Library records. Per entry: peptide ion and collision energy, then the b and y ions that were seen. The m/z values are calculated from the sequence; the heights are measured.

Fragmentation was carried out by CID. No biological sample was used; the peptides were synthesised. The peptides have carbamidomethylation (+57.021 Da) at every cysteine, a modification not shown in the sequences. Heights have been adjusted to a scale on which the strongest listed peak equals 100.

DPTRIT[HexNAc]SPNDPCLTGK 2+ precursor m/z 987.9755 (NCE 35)
675.349	66	y6
790.376	1	y7
881.936	3	y14++
886.412	100	b14++
887.447	54	b6
930.462	82	y15++
1001.472	2	y9
1088.504	3	y10
1185.575	11	b9
1300.602	46	b10
1771.817	6	b14

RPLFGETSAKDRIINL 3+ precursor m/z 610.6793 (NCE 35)
246.145	7	y2
254.161	4	b2
286.171	2	b5++
350.692	4	b6++
359.229	4	y3
367.245	5	b3
372.224	2	y6++
401.216	4	b7++
436.272	16	y7++
444.732	7	b8++
472.313	18	y4
480.251	33	b9++
514.314	18	b4
515.306	21	y9++
544.298	54	b10++
565.830	96	y10++
571.335	14	b5
601.812	81	b11++
628.414	23	y5
630.351	7	y11++
658.862	9	y12++
679.862	18	b12++
700.378	60	b6
732.396	7	y13++
736.404	30	b13++
743.441	40	y6
788.938	4	y14++
792.946	100	b14++
801.425	19	b7
837.465	35	y15++
849.968	58	b15++
871.536	25	y7
888.457	12	b8
942.573	18	y8
959.495	26	b9
1029.605	4	y9
1087.589	2	b10

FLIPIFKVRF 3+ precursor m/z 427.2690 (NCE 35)
261.160	8	b2
348.713	4	y5++
405.255	3	y6++
453.782	13	y7++
510.324	100	y8++
566.866	10	y9++

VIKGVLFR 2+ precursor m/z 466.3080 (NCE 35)
175.119	9	y1
213.160	6	b2
322.187	3	y2
341.255	2	b3
360.232	100	y6++
398.276	4	b4
416.774	19	y7++
435.271	14	y3
497.345	3	b5
534.340	6	y4
591.361	71	y5
610.429	2	b6
719.456	44	y6
757.497	3	b7

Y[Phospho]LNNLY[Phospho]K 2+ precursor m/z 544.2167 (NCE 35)
357.121	47	b2
366.160	2	y5++
390.142	41	y2
422.702	8	y6++
471.164	8	b3
503.227	38	y3
585.207	15	b4
617.269	35	y4
698.291	24	b5
731.312	100	y5
844.396	9	y6
941.321	24	b6

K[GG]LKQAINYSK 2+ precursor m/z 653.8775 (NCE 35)
234.145	22	y2
342.214	1	b5++
348.190	2	y6++
356.229	45	b2
397.208	25	y3
455.777	4	b7++
476.267	6	y8++
484.324	13	b3
511.251	49	y4
532.809	10	y9++
537.309	12	b8++
580.825	15	b9++
612.383	33	b4
624.335	29	y5
683.420	11	b5
695.372	33	y6
796.504	48	b6
823.431	45	y7
910.547	33	b7
951.526	100	y8
1064.610	10	y9
1073.610	39	b8
1160.642	31	b9

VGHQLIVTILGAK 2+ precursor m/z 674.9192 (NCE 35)
275.171	4	y3
294.156	9	b3
388.255	5	y4
422.215	12	b4
501.340	6	y5
528.345	2	y10++
535.299	20	b5
537.837	1	b10++
566.348	2	b11++
596.874	100	y11++
602.387	15	y6
625.385	10	y12++
648.383	20	b6
701.456	26	y7
747.451	10	b7
814.540	40	y8
848.499	3	b8
927.624	44	y9
961.583	3	b9
1055.682	37	y10
1074.667	6	b10
1131.688	2	b11
1202.726	3	b12

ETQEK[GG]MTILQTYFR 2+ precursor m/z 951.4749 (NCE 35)
322.187	6	y2
481.716	1	b7++
485.251	15	y3
488.199	2	b4
586.298	33	y4
586.810	6	y9++
707.879	4	y10++
714.357	41	y5
730.337	5	b5
772.401	3	y11++
827.441	100	y6
836.430	2	y12++
861.377	8	b6
886.954	7	y13++
940.525	15	y7
962.425	2	b7
1041.573	42	y8
1075.509	19	b8
1172.613	36	y9
1188.593	11	b9
1316.651	7	b10
1414.751	10	y10
1417.699	3	b11
1543.794	4	y11
1580.762	2	b12
1727.831	2	b13

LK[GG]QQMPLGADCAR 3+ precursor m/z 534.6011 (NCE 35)
242.648	2	b3++
325.140	9	y6++
356.229	5	b2
372.197	25	b5++
406.187	5	y3
420.723	16	b6++
430.208	100	y8++
477.265	45	b7++
484.288	5	b3
495.728	35	y9++
505.776	18	b8++
521.214	11	y4
559.758	1	y10++
592.251	11	y5
598.808	5	b10++
612.346	10	b4
623.787	10	y11++
649.272	52	y6
678.824	3	b11++
714.342	4	b12++
743.387	55	b5
744.856	18	y12++
762.356	7	y7
840.440	1	b6
859.409	37	y8
953.524	1	b7

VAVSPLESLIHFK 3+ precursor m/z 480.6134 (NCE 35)
171.113	9	b2
270.181	2	b3
294.181	1	y2
542.313	6	y9++
544.324	2	y4
585.830	17	y10++
635.364	100	y11++
670.882	24	y12++

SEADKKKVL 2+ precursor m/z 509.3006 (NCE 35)
217.082	23	b2
231.170	8	y2
288.119	5	b3
308.231	7	y5++
359.265	8	y3
365.745	2	y6++
394.219	18	b7++
401.263	52	y7++
403.146	12	b4
443.753	100	b8++
465.785	9	y8++
487.360	12	y4
531.241	2	b5
615.455	16	y5
659.336	9	b6
730.482	9	y6
787.431	14	b7
801.519	17	y7
886.499	2	b8